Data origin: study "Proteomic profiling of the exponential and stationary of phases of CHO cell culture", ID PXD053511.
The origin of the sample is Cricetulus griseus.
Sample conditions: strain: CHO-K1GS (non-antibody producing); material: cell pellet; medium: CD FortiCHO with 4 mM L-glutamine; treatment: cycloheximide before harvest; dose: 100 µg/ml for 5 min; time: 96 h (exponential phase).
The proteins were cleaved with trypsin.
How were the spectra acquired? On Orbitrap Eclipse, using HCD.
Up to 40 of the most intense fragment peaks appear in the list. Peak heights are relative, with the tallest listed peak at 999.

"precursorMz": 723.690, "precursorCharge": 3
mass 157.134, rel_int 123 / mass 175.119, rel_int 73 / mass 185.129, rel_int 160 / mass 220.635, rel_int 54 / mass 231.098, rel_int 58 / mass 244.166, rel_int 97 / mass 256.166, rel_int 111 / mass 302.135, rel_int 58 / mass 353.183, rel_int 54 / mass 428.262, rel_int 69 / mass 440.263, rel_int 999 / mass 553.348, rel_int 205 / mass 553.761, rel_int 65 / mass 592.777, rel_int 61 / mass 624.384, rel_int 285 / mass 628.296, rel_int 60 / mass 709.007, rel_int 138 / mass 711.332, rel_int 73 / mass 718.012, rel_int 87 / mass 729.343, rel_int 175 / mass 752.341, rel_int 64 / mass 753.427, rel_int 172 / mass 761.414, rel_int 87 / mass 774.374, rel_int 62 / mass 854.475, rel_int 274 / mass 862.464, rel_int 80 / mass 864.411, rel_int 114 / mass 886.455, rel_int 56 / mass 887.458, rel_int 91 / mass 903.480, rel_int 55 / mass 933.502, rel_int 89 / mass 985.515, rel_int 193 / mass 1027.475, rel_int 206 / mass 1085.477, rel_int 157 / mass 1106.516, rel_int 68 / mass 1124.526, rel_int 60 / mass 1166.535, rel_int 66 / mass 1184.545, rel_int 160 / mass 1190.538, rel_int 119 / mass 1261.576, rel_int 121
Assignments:
* 175.119 = y(1)+
* 440.263 = y(4)+
* 220.635 = y(4)++
* 553.348 = y(5)+
* 624.384 = y(6)+
* 753.427 = y(7)+
* 854.475 = y(8)+
* 985.515 = y(9)+
* 628.296 = b(5)+
* 729.343 = b(6)+
* 1085.477 = b(10)+
* 1184.545 = b(11)+
* 353.183 = b(3)-NH3+
* 711.332 = b(6)-H2O+
* 1166.535 = b(11)-H2O+
* 718.012 = parent-NH3+++
* 157.134 = AL-CO internal
* 185.129 = AL internal
* 231.098 = ET internal
* 302.135 = TEA internal
Candidate sequences:
1. QLQEETPSDGVMTEALPPAR	99%
Modified residues: none | Chemical formula: C91H149N25O34S | Matched intensity: 66%
Probable co-eluting peptide: C(+57.02)LAVHPDMVTIATGQVAGTTK (3+), giving y(8)+ 761.414, y(9)+ 862.464, y(10)+ 933.502, b(10)+ 1124.526